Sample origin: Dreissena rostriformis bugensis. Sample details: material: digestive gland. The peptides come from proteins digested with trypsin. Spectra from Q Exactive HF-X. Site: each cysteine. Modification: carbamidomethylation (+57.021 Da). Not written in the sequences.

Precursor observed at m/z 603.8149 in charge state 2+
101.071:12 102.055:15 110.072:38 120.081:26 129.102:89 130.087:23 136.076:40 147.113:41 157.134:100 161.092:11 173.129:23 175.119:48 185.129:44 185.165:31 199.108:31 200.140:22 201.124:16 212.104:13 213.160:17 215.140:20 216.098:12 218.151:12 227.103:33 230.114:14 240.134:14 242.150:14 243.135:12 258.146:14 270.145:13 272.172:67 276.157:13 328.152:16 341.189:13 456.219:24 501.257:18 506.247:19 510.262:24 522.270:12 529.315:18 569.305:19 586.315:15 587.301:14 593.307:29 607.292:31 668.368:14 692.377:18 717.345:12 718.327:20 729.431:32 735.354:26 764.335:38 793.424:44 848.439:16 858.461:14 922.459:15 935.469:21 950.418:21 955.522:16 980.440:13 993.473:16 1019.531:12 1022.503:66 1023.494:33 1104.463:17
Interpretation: ALSSLQTTEEK, secure
Chemical formula: C50H87N13O21; Calculated monoisotopic mass: 1205.6139 Da; Share of listed intensity explained: 35%; Backbone bonds with an ion: 8 of 10; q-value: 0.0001; Source protein: Uncharacterized protein (DPMN_013340, A0A9D4N9Q6); Residues: 25-35; Precursor neutral mass: 1205.615 Da; Order not shown by the fragments: A1-L2, T8-E9
Ions assigned: 101.071 [Q immonium] | 102.055 [E immonium] | 129.102 [y1-18] | 130.087 [y1-17] | 147.113 [y1] | 157.134 [a2] | 185.129 [b2] | 258.146 [y2-18] | 276.157 [y2] | 506.247 [y4] | 607.292 [y5] | 717.345 [y6-18] | 718.327 [y6-17] | 735.354 [y6] | 848.439 [y7] | 935.469 [y8] | 1022.503 [y9]
Likely interfering peptide: TSPETVATVM[+15.9949]R [z=2] - 175.119 [y1] | 522.270 [y4] | 593.307 [y5] | 692.377 [y6] | 793.424 [y7]